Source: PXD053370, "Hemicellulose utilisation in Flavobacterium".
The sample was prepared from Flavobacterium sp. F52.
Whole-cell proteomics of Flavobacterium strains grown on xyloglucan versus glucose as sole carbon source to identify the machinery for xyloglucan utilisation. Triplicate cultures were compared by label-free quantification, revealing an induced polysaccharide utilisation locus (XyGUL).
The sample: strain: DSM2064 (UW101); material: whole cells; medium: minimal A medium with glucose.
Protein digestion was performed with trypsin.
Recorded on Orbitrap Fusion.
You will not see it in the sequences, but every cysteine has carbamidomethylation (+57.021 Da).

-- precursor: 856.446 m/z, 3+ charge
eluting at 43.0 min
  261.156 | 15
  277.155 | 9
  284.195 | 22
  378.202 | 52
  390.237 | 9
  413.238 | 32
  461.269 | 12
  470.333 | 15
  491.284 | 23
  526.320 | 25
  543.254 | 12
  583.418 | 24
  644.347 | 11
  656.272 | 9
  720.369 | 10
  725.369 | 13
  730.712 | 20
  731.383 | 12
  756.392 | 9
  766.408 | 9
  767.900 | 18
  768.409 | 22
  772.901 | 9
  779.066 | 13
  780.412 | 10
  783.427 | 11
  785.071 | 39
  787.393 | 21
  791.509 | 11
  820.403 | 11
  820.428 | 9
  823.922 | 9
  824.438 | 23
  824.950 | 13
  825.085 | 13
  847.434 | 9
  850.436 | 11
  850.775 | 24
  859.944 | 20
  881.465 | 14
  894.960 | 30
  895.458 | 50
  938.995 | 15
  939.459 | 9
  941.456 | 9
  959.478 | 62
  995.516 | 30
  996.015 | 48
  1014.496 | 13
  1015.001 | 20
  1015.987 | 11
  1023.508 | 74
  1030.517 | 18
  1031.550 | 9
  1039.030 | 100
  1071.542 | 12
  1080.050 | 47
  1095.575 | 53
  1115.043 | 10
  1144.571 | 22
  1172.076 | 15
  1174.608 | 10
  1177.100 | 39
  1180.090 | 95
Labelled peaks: 378.202 (b3) | 390.237 (internal LYL) | 470.333 (y4) | 491.284 (b4) | 583.418 (y5) | 730.712 (y20 3+) | 767.900 (y14 2+) | 785.071 (y21 3+) | 791.509 (y7) | 824.438 (y15 2+) | 850.436 (precursor-H2O 3+) | 850.775 (precursor-NH3 3+) | 881.465 (y16 2+) | 995.516 (y18 2+) | 996.015 (y18 2+ 13C) | 1030.517 (y19-NH3 2+) | 1039.030 (y19 2+) | 1095.575 (y20 2+) | 1144.571 (b10-H2O) | 1177.100 (y21 2+)
First choice: TLYLSNNNIEDADEALAHLPLLK 0.90
Molecular formula: C114H183N29O38
Theoretical neutral mass: 2566.3279 Da
Share of listed intensity explained: 41%
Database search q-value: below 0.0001
Order not fixed by the main ion series: T1-L2, E10-L16, A17-H18, P20-K23